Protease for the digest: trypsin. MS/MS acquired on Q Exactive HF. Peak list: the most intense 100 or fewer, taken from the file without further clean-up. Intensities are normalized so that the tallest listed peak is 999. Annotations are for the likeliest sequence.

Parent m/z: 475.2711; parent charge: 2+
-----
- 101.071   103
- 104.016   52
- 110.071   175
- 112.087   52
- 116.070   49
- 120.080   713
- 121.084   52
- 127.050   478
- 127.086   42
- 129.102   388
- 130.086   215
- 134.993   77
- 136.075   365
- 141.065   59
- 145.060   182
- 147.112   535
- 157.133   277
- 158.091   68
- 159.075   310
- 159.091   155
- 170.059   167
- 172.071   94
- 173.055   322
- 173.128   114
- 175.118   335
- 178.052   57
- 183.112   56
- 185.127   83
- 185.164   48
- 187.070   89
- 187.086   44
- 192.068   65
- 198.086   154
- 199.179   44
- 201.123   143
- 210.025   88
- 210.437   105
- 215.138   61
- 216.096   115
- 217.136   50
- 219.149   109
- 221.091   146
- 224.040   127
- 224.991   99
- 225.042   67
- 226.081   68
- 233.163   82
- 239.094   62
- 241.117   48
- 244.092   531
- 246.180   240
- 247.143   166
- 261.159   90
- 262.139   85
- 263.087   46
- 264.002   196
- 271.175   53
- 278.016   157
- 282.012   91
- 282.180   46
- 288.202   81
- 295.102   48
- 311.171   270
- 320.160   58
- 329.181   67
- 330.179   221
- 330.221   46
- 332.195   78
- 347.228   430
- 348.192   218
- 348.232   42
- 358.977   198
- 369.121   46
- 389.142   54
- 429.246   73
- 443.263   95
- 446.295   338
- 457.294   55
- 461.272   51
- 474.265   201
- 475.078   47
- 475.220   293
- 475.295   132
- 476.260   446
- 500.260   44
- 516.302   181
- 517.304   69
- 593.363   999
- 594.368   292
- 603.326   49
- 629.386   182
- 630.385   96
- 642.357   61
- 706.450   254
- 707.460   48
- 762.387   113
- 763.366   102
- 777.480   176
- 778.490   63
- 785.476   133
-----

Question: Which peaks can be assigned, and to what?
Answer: y_1 (147.112), y_2 (246.180), y_3 (347.228), y_4 (446.295), y_5 (593.363), y_6 (706.450), y_7 (777.480), b_2 (173.055), b_3 (244.092), y_1-18 (129.102), y_1-17 (130.086), y_4-17(2+) (215.138), b_3-18 (226.081), a_2 (145.060), a_3 (216.096), internal FVT-18 (330.179), internal ALF (332.195), internal FVT (348.192), internal LFVT (461.272), F immonium (120.080), F immonium 13C (121.084), y_3 13C (348.232), y_5 13C (594.368), y_6 13C (707.460), y_7 13C (778.490)

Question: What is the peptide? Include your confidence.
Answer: GDALFVTVK, firm, 99%

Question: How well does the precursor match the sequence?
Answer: From the calculated m/z, 475.2713, an error of -0.4 ppm follows.

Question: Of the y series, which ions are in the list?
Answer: y1, y2, y3, y4, y5, y6 and y7.

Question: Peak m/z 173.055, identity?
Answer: That's b_2 at m/z 173.055, in other words the first 2 residues (GD), charge 1+.